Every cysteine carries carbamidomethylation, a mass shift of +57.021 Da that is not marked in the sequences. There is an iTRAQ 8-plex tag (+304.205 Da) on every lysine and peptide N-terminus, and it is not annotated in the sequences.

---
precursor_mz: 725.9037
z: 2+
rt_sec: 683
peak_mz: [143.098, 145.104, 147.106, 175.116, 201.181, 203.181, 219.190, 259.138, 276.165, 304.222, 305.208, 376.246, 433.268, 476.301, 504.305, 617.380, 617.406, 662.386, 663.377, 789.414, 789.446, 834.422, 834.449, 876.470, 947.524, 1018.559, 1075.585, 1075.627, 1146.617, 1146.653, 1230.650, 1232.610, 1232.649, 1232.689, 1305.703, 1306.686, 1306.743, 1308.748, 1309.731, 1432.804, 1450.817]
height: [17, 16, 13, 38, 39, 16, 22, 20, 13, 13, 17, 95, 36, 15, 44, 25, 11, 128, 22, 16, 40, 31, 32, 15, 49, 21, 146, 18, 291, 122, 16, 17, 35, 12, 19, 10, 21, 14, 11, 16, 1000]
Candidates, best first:
1. AGALGDSVTVTR | secure, 99%
Modifications: only the fixed ones; Formula: C54[13C]7H107N18[15N]O21; Theoretical neutral mass: 1449.8094 Da; Intensity explained: 67%; Bond coverage: 8 of 11; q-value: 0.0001; Observed mass: 1449.793 Da; Order taken from the database: G5-D6, V8-V10
Annotation: 175.116 = y1, 259.138 = y2-17, 276.165 = y2, 305.208 = tag ion, 376.246 = b1, 433.268 = b2, 504.305 = b3, 617.380 = b4, 662.386 = y6, 789.446 = b6, 834.422 = y8, 876.470 = b7, 947.524 = y9, 1018.559 = y10, 1075.585 = y11, 1450.817 = parent

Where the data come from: Sample origin: Arachis hypogaea. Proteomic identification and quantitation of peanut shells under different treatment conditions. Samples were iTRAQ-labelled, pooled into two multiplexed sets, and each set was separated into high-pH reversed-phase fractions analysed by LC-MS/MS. The sample: run type: fraction series; material: shell; extract: high-pH reversed-phase peptide fraction; itraq channels: mixed treatment conditions. Digestion protease: trypsin. The instrument in this experiment was TripleTOF 5600.